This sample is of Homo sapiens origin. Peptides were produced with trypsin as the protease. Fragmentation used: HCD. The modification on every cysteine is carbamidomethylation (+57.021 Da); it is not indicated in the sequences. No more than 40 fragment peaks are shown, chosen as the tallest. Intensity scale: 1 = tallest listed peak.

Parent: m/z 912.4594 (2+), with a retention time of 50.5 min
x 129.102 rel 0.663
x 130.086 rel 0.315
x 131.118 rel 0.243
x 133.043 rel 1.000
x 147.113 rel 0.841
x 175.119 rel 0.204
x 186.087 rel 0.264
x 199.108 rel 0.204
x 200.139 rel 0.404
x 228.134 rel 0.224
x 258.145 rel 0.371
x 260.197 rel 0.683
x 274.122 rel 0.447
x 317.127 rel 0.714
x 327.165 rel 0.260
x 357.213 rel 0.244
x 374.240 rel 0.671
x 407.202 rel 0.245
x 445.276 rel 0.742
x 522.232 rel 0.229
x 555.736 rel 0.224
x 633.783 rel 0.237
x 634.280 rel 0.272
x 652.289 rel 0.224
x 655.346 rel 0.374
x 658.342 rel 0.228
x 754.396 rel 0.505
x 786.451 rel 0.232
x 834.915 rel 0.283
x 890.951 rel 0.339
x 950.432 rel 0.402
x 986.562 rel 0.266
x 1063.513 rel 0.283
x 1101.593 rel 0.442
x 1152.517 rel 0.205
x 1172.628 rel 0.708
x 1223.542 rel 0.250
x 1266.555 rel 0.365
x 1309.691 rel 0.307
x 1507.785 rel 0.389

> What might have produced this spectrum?
[+43.0058]-LCPTHADSLNNLANIK (99%)

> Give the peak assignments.
133.043 = imm(C(cam)), 147.113 = y1, 445.276 = y4, 317.127 = b2, 1172.628 = y11, 260.197 = y2, 374.240 = y3, 129.102 = a1, 754.396 = y14^2, 1101.593 = y10, 200.139 = internal LN-CO, 1507.785 = y14, 655.346 = y12^2, 1266.555 = b11, 130.086 = y1-NH3, 1309.691 = y12, 634.280 = b5-H2O, 986.562 = y9, 186.087 = internal AN, 407.202 = internal PTHA, 357.213 = y3-NH3, 633.783 = b11^2, 786.451 = y7, 522.232 = internal PTHAD, 228.134 = internal LN, 652.289 = b5, 1152.517 = b10, 199.108 = internal PT

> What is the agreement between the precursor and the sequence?
The deviation from the calculated m/z of 912.4571 is +2.6 ppm.

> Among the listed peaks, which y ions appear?
y1, y2, y3, y4, y7, y9, y10, y11, y12 and y14.

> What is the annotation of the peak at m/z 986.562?
The identity of the m/z 986.562 peak is y9: the last 9 residues (SLNNLANIK), charge 1+.